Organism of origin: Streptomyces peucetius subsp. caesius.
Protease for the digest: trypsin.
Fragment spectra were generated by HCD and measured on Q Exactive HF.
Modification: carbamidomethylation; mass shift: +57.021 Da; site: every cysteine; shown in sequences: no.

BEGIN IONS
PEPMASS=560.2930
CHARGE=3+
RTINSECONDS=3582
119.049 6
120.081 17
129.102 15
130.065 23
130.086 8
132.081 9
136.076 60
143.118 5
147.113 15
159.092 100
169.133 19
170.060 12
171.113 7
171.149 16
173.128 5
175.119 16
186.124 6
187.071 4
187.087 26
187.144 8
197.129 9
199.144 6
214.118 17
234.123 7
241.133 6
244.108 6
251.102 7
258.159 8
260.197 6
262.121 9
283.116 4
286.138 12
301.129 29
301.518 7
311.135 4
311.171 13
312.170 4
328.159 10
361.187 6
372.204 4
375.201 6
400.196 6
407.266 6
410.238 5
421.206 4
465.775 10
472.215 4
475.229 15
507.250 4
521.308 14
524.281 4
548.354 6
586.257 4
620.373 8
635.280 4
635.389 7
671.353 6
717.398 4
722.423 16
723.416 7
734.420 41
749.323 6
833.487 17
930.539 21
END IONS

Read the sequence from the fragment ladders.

Precursor record: m/z 560.2930 | charge 3+ | neutral mass 1677.857 Da.

From a start of water plus a proton (19.018), the y ions read from the C-terminal end:
y1 147.113: +128.095 = K
y2 260.197: +113.084 = L/I
y3 407.266: +147.069 = F
y4 521.308: +114.042 = N
y5 620.373: +99.065 = V
y6 734.420: +114.047 = N
y7 833.487: +99.067 = V
y8 930.539: +97.052 = P
Delta (MH+ - last y): 748.33 = a stretch that the mass alone does not identify

b-ion ladder, read starting at the N-terminus, from a single proton (1.007):
b? 301.129: +300.122 = maybe H + Y, or N + W; order not shown
b? 400.196: +99.067 = V
b? 586.257: +186.061 = maybe W, or A + D, or E + G; order not shown
b? 749.323: +163.066 = Y

These singly charged ions give only part of the sequence: (300.122 Da)V(186.061 Da)YPVNVNFLK. I and L are not distinguished.

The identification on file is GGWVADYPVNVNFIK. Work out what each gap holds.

The gap of 300.122 is GGW, calculated 300.122.
The gap of 186.061 is AD, calculated 186.064.
Calculated mass 1677.851 Da; observed 1677.857 Da.

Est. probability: 99%
Fragment ions: imm(W) at 159.092 | imm(Y) at 136.076 | y6+ at 734.420 | b3+ at 301.129 | y8+ at 930.539 | PV-CO internal at 169.133 | imm(F) at 120.081 | VN internal at 214.118 | y7+ at 833.487 | NVNF internal at 475.229 | y1-H2O+ at 129.102 | y1+ at 147.113 | y4+ at 521.308 | PVN internal at 311.171 | VAD internal at 286.138 | y8++ at 465.775 | NVN internal at 328.159 | NF internal at 262.121 | PV internal at 197.129 | y5+ at 620.373 | y1-NH3+ at 130.086 | NF-CO internal at 234.123 | VA internal at 171.113 | y3+ at 407.266 | VN-CO internal at 186.124 | b4+ at 400.196 | b7+ at 749.323 | PVNVNF internal at 671.353 | NFI internal at 375.201 | y2+ at 260.197 | GW internal at 244.108 | VNF internal at 361.187 | VA-CO internal at 143.118 | PVNV internal at 410.238 | b6+ at 586.257 | PVNVN internal at 524.281 | b3-H2O+ at 283.116 | AD internal at 187.071 | y6-NH3+ at 717.398 | a4+ at 372.204 | WVAD internal at 472.215